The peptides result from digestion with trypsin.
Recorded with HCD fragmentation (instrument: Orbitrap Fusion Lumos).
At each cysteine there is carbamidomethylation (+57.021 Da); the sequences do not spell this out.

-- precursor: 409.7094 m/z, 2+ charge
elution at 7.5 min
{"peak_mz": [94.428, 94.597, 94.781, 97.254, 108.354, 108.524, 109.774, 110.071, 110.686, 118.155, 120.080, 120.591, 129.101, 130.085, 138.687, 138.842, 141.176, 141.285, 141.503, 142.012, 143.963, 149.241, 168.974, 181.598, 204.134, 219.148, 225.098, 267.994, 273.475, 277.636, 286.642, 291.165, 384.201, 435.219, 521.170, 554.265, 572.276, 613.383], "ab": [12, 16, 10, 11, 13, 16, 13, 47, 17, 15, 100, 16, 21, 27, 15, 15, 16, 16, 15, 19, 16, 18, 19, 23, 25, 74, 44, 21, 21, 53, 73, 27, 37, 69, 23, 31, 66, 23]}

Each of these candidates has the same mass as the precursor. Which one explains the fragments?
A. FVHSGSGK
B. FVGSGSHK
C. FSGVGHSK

Option A, FVHSGSGK. Matches among the b and y ions: 6 for A, 2 for B and 0 for C.

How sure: 95%
Peak labels:
m/z 110.071: imm H
m/z 120.080: imm F
m/z 129.101: y1-H2O
m/z 130.085: y1-NH3
m/z 204.134: y2
m/z 219.148: a2
m/z 225.098: int HS
m/z 277.636: y6-H2O^2+
m/z 286.642: y6^2+
m/z 291.165: y3
m/z 384.201: b3
m/z 435.219: y5
m/z 554.265: y6-H2O
m/z 572.276: y6